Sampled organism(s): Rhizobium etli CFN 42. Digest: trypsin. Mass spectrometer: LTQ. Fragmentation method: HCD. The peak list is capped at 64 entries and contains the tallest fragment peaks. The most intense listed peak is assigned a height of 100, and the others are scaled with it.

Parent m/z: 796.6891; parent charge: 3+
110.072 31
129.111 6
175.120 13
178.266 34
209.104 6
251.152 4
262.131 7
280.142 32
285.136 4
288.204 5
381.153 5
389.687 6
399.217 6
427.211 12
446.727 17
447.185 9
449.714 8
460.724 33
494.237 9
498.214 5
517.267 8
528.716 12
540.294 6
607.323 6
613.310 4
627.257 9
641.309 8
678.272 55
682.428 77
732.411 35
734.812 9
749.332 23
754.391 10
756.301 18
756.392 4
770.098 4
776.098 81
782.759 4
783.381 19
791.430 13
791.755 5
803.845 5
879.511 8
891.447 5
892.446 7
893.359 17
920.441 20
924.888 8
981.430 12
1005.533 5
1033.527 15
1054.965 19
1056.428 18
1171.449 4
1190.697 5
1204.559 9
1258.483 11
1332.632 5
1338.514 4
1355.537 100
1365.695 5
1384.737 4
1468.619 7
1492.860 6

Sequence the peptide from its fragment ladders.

The neutral mass is 2387.045 Da for the 3+ precursor at m/z 796.6891.

y series (read from the C-terminus; start 19.018, water plus a proton):
y1 175.120: +156.102 = R
y3 498.214: +323.094 = a gap consistent with C(+57.02) + Y
y4 627.257: +129.043 = E
y5 756.301: +129.044 = E
y6 893.359: +137.058 = H
y7 1056.428: +163.069 = Y
y8 1171.449: +115.021 = D
y9 1258.483: +87.034 = S
y10 1355.537: +97.054 = P
y11 1468.619: +113.082 = L/I
Delta (MH+ - last y): 919.43 = a gap of unknown composition

b-ion series, N-terminus onward, starting at 1.007 (a proton):
b? 280.142: +279.135 = a gap of unknown composition
b? 427.211: +147.069 = F
b? 540.294: +113.083 = L/I
b? 783.381: +243.087 = a gap consistent with D + Q, or E + N, or G + W
b? 920.441: +137.060 = H
b? 1033.527: +113.086 = L/I
b? 1332.632: +299.105 = a gap of unknown composition

These singly charged ions give only part of the sequence: {279.135}FL{243.087}HLPSDYHEE{323.094}R. Read L as L or I.

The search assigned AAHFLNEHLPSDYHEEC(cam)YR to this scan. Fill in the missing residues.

AAH accounts for the 279.135 gap (calc. 279.133).
NE accounts for the 243.087 gap (calc. 243.086).
C(cam)Y accounts for the 323.094 gap (calc. 323.094).
The peptide's calculated mass is 2387.039 Da.

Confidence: 0.99
Identified fragments: 110.072 Imm-H | 175.120 y1 | 209.104 internal AH | 251.152 internal HL | 262.131 b3-H2O | 280.142 b3 | 285.136 internal HF | 381.153 internal NEH | 399.217 a4 | 427.211 b4 | 447.185 y6^2 | 460.724 b8^2 | 494.237 internal LNEH | 498.214 y3 | 517.267 b9^2 | 528.716 y7^2 | 540.294 b5 | 627.257 y4 | 678.272 y10^2 | 734.812 y11^2 | 749.332 y17^3 | 756.301 y5 | 783.381 b7 | 892.446 a8 | 893.359 y6 | 920.441 b8 | 924.888 y14^2 | 981.430 y15^2 | 1005.533 a9 | 1033.527 b9 | 1054.965 y16^2 | 1056.428 y7 | 1171.449 y8 | 1258.483 y9 | 1332.632 b12 | 1338.514 y10-NH3 | 1355.537 y10 | 1468.619 y11